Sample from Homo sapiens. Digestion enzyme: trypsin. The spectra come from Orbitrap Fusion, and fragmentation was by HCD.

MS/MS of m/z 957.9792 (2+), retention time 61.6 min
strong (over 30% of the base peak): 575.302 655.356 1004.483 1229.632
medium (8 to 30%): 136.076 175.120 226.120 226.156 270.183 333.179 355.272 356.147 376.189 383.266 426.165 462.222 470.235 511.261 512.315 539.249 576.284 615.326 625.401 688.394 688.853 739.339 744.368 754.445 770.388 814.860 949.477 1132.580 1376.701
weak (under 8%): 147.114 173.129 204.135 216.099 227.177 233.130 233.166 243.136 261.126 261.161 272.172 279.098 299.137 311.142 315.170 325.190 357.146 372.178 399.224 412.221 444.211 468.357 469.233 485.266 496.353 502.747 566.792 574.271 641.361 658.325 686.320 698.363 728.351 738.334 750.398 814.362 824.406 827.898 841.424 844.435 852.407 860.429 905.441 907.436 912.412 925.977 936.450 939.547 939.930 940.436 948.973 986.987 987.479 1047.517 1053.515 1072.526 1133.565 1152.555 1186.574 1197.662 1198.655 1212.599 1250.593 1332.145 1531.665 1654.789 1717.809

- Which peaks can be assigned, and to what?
  175.12 (y1+); 744.37 (y7+); 907.44 (y8+); 1004.48 (y9+); 502.75 (y9++); 1132.58 (y10+); 566.79 (y10++); 1229.63 (y11+); 615.33 (y11++); 1376.70 (y12+); 688.85 (y12++); 770.39 (y13++); 1654.79 (y14+); 827.90 (y14++); 261.16 (b2+); 376.19 (b3+); 539.25 (b4+); 686.32 (b5+); 1212.60 (y11-NH3+); 233.17 (a2+); 511.26 (a4+); 658.33 (a5+); 948.97 (p-H2O++); 299.14 (int PNS); 426.17 (int FDY); 136.08 (immonium Y); 949.48 (p-H2O++ isotope)

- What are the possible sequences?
  LFDYFPKPYPNSEAAR (prob. 99%)

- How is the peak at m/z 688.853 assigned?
  The peak at m/z 688.853 belongs to y12++, i.e. the last 12 residues (FPKPYPNSEAAR), charge 2+.

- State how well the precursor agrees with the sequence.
  The expected m/z is 957.9729, making the error +6.6 ppm.